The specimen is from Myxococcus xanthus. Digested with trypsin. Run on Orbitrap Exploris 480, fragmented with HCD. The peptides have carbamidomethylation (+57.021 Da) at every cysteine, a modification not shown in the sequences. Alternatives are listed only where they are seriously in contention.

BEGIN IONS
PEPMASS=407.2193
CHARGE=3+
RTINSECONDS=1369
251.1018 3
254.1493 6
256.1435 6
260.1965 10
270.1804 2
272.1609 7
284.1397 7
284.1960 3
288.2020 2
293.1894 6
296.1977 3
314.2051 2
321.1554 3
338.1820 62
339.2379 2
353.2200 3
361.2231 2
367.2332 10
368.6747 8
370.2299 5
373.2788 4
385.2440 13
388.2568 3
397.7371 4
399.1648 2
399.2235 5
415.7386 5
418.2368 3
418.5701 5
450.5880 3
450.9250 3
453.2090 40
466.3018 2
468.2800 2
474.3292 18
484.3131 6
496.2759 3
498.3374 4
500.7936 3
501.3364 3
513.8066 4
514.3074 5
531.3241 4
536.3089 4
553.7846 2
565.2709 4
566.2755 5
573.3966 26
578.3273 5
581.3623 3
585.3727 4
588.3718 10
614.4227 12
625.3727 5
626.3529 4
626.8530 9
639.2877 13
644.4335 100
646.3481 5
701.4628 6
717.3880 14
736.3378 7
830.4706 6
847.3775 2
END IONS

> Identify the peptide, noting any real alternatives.
1) LKIEPWDYR (99%)

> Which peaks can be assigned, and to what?
321.1554: y2-NH3
338.1820: y2
368.6747: y5^2
399.1648: int(PWD)
453.2090: y3
466.3018: b4-H2O
468.2800: int(KIEP)
484.3131: b4
553.7846: y8^2
581.3623: b5
639.2877: y4
736.3378: y5
847.3775: y6-H2O

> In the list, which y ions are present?
y2, y3, y4, y5 and y8.

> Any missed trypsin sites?
The number of missed sites is 1: after K2.

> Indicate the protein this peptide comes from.
Peptidase M3 (BHS09_10855, A0AAE6FXZ8), residues 374 to 382; it is shared, with other genes numbering 1.

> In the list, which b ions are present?
b4 and b5.